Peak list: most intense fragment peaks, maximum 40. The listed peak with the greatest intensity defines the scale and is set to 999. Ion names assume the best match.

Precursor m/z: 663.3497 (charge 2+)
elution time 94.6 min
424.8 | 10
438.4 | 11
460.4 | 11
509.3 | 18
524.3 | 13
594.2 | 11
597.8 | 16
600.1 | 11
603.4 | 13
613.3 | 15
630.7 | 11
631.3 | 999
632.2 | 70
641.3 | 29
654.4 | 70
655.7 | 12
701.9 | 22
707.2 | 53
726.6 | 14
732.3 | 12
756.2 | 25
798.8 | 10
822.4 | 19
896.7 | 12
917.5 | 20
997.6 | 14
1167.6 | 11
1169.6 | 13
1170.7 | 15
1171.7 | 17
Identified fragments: 654.4 parent-H2O^2
Interpretation: [+229.1629]-GC[+57.0215]FPILM[+15.9949]SR (0.90)
Modified residues: a TMT 6/10/11-plex tag on the N-terminus, carbamidomethylation on C2 and oxidation on M7
Theoretical neutral mass: 1324.6835 Da
Precursor error: +1.0 ppm
Explained intensity: 4%
Bond coverage: 0 of 8
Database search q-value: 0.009
Stretches of unproven order: G1-R9

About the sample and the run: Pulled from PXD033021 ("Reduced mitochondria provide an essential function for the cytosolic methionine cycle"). The sample is from Paratrimastix pyriformis. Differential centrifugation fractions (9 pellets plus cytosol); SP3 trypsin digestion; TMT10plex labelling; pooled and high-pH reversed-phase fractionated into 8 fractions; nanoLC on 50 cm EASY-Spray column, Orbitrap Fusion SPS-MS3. Recorded for this sample: material: cells; tmt channels: differential centrifugation subcellular fractions (LOPIT). Proteolytic enzyme: trypsin. Instrument: Orbitrap Fusion, CID. MS2 resolution: low (0.5 m/z tolerance).